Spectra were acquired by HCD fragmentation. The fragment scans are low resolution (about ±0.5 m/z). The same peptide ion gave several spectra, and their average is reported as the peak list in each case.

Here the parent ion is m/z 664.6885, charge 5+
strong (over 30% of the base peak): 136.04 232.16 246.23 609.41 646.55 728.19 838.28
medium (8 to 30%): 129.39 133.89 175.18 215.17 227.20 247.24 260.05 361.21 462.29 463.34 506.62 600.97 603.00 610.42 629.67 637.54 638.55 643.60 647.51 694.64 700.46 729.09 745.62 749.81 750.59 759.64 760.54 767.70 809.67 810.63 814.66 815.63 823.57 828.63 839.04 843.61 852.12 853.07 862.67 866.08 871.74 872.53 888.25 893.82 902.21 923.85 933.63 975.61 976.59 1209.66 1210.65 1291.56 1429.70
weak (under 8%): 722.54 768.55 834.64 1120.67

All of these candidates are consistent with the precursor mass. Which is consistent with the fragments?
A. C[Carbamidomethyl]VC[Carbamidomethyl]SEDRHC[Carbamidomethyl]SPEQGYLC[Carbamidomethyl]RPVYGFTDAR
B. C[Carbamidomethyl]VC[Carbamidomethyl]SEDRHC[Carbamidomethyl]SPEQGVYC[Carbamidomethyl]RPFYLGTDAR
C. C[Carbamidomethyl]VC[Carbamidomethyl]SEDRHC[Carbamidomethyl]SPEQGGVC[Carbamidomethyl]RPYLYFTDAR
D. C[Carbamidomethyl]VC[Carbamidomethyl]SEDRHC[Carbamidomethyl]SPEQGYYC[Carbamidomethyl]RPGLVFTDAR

It is D, C[Carbamidomethyl]VC[Carbamidomethyl]SEDRHC[Carbamidomethyl]SPEQGYYC[Carbamidomethyl]RPGLVFTDAR. Counting the matched b and y ions gives 21 for A, 20 for B, 19 for C and 24 for D.

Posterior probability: 0.99
Peak annotations: 246.23 y2, 728.19 y12²⁺, 838.28 y14²⁺, 136.04 immonium Y, 232.16 a2, 646.55 b10²⁺ or y11²⁺, 609.41 y5, 759.64 y19³⁺ or b12²⁺, 852.12 b14²⁺, 809.67 y13²⁺, 462.29 y4, 902.21 y15²⁺, 871.74 b21³⁺, 603.00 b9²⁺, 610.42 y5 M+1, 175.18 y1, 260.05 b2, 975.61 y9, 361.21 y3, 823.57 b13²⁺, 933.63 b15²⁺, 1291.56 b10 or y11, 463.34 y4 M+1, 976.59 y9 M+1, 1429.70 b23²⁺